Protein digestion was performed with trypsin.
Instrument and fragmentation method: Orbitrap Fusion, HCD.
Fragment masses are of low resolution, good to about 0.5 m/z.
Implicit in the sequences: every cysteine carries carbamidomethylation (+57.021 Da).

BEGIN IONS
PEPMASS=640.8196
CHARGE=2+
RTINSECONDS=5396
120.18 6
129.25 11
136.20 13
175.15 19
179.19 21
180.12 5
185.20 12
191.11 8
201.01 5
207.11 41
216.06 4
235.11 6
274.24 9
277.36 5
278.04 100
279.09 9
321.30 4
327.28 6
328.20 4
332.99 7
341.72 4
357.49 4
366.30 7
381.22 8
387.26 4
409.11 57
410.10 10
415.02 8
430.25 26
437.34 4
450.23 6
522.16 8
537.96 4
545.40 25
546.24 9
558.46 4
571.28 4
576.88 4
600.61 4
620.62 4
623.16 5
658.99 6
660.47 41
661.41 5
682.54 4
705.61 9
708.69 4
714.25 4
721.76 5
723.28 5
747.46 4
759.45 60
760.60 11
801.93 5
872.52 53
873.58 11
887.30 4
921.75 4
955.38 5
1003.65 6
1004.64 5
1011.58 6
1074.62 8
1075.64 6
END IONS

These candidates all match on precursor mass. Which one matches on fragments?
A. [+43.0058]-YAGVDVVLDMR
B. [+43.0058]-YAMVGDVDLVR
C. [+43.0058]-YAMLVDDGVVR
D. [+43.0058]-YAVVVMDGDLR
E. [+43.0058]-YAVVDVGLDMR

Candidate C. Matched fragment ions of the b and y series: 8 for A, 10 for B, 14 for C, 6 for D and 7 for E.

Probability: 0.90
Assignments:
136.20 imm(Y)
175.15 y1
179.19 a1
207.11 b1
274.24 y2
278.04 b2
381.22 a3
409.11 b3
410.10 b3 isotope
430.25 y4
522.16 b4
537.96 y10++
545.40 y5
546.24 y5 isotope
660.47 y6
661.41 y6 isotope
759.45 y7
760.60 y7 isotope
872.52 y8
873.58 y8 isotope
1003.65 y9
1074.62 y10
1075.64 y10 isotope